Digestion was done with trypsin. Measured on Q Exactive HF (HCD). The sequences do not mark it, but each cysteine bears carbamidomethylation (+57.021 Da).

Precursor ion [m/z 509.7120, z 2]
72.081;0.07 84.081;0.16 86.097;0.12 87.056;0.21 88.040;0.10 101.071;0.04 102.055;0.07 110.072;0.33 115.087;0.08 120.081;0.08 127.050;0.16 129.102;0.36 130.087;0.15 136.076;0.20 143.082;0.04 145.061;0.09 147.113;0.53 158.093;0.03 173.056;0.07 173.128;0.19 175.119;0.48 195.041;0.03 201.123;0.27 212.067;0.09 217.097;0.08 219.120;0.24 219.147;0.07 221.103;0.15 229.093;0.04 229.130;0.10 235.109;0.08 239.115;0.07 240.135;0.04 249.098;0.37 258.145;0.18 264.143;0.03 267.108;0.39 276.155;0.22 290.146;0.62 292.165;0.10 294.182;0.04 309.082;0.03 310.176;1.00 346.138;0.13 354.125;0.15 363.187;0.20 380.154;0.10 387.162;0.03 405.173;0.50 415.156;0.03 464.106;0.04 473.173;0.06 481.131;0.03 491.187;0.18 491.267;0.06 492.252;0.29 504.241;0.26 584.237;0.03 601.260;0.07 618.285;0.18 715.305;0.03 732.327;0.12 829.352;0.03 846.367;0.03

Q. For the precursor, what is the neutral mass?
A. Result 1017.409 Da; calc: (m/z − 1.00728) × 2.

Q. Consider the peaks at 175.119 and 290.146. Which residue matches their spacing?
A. A difference of 115.027 is observed; it matches aspartate (D), residue mass 115.027.

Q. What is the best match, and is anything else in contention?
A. GDNNNVDDR (0.99)

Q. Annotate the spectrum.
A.
72.081: imm(V)
87.056: imm(N)
88.040: imm(D)
145.061: a2
158.093: y1-NH3
173.056: b2
175.119: y1
290.146: y2
387.162: y3-H2O
405.173: y3
504.241: y4
601.260: y5-NH3
618.285: y5
715.305: y6-NH3
732.327: y6
846.367: y7

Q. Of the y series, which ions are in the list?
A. y1, y2, y3, y4, y5, y6 and y7.

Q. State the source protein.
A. Signal peptidase complex catalytic subunit SEC11 (twr, Q3YMT4), residues 121 to 129.